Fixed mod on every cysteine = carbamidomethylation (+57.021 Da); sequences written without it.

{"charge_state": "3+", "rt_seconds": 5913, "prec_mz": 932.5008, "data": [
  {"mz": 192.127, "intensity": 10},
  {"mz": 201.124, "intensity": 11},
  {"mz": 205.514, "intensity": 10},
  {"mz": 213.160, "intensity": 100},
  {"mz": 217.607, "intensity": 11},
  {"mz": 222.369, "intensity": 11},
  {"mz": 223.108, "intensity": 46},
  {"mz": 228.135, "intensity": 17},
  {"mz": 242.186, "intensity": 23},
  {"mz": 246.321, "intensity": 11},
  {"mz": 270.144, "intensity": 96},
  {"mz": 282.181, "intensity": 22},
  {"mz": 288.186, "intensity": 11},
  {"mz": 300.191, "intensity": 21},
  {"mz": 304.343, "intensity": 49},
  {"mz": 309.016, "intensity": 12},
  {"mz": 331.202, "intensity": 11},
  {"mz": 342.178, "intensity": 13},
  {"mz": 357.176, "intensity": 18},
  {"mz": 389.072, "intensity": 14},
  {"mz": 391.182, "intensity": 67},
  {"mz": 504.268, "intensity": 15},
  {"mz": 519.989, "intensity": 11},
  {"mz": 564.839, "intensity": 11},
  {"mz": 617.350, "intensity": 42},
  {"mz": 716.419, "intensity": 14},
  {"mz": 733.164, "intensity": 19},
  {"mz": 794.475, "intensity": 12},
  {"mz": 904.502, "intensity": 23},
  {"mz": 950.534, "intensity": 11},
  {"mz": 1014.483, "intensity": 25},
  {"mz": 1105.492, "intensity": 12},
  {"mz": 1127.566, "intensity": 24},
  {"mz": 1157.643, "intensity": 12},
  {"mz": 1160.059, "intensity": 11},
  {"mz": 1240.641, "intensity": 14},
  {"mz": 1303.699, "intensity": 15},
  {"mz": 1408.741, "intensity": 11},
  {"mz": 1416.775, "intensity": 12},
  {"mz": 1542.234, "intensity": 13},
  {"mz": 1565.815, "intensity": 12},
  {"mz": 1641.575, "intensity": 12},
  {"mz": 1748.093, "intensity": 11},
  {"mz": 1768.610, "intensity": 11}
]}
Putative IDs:
  IVSYNGELLLQGVHDNVDIVLLKDE (0.90)
PTMs: none
Precursor mass error: +1.9 ppm
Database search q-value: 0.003
Order not shown by the fragments: I1-V2, Y4-Q11, G12-D15, N16-I19, K23-E25
Annotation: 213.16 = b2, 391.18 = y3, 617.35 = y5, 282.18 = b3-H2O, 300.19 = b3, 504.27 = y4, 716.42 = y6, 1565.82 = y14, 1157.64 = y10

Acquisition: Cleaved with trypsin. Data were collected on Q Exactive.